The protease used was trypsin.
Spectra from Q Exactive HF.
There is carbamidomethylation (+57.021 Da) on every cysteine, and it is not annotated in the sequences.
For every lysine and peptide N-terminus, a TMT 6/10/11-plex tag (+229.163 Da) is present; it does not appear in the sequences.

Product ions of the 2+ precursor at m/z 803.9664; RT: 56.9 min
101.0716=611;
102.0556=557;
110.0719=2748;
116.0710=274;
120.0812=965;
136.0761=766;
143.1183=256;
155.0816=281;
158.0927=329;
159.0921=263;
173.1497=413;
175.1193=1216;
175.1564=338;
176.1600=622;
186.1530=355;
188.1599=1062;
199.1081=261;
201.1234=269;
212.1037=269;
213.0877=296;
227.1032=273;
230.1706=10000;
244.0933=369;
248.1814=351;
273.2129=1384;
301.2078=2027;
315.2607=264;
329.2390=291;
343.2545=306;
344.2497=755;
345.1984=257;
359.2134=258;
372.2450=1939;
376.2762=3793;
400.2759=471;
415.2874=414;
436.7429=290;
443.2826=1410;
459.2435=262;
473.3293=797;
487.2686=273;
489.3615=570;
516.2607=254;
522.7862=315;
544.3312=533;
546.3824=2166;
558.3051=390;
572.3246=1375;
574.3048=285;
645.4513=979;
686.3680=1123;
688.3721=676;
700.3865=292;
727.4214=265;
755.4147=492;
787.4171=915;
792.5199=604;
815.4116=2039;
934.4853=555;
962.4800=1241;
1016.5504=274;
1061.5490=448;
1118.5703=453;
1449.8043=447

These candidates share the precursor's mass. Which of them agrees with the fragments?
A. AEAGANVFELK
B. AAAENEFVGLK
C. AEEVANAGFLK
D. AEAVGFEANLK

B fits best. Looking at matched b and y ions, we get 5 for A, 14 for B, 4 for C and 4 for D.

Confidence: 99%
Interpreted peaks: 376.28 [y_1], 489.36 [y_2], 546.38 [y_3], 645.45 [y_4], 792.52 [y_5], 301.21 [b_1], 372.25 [b_2], 443.28 [b_3], 572.32 [b_4], 686.37 [b_5], 815.41 [b_6], 962.48 [b_7], 1061.55 [b_8], 1118.57 [b_9], 273.21 [a_1], 344.25 [a_2], 415.29 [a_3], 544.33 [a_4], 787.42 [a_6], 934.49 [a_7], 244.09 [EN internal], 102.06 [Imm-E], 120.08 [Imm-F], 230.17 [cleaved tag]